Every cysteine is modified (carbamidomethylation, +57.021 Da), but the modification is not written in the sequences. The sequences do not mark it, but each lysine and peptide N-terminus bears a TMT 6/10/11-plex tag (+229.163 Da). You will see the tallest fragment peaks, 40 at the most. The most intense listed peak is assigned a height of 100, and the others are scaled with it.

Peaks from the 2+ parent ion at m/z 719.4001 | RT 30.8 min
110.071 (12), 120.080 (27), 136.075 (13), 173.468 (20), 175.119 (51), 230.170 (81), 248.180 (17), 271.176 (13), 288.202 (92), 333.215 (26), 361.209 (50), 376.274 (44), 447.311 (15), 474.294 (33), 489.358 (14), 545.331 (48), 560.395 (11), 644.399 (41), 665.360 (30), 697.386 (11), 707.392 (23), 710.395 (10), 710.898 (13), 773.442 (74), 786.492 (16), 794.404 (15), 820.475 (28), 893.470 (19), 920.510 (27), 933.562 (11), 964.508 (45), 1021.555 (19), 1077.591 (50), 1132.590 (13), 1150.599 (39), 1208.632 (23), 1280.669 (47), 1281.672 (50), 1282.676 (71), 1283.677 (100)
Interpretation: MLAVEFTEIR
P(correct): 0.99
Modified residues: only the fixed ones; Calculated mass: 1436.7900 Da; Mass error: -3.0 ppm; Share of listed intensity explained: 61%; Bonds covered: 9 of 9; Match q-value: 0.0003; Observed mass: 1436.786 Da
Annotation:
* 120.080 = Imm-F
* 175.119 = y1
* 230.170 = tag ion
* 271.176 = y2-17
* 288.202 = y2
* 333.215 = a1
* 361.209 = b1
* 474.294 = b2
* 545.331 = b3
* 644.399 = b4
* 665.360 = y5
* 710.395 = prec-18^2+
* 710.898 = prec-18^2+ M+1
* 773.442 = b5
* 794.404 = y6
* 893.470 = y7
* 920.510 = b6
* 964.508 = y8
* 1021.555 = b7
* 1077.591 = y9
* 1132.590 = b8-18
* 1150.599 = b8

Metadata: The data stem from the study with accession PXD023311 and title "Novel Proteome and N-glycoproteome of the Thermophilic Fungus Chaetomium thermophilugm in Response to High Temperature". Sample: Thermochaetoides thermophila. Recorded for this sample: strain: CGMCC 3.17990; material: mycelium; medium: CCM medium; time: 3 days growth; temperature: 30, 50 and 55 °C mixed in one TMT set; fraction: 6. Digested with trypsin. Peptides were fragmented with HCD and the spectra were recorded on Q Exactive Plus.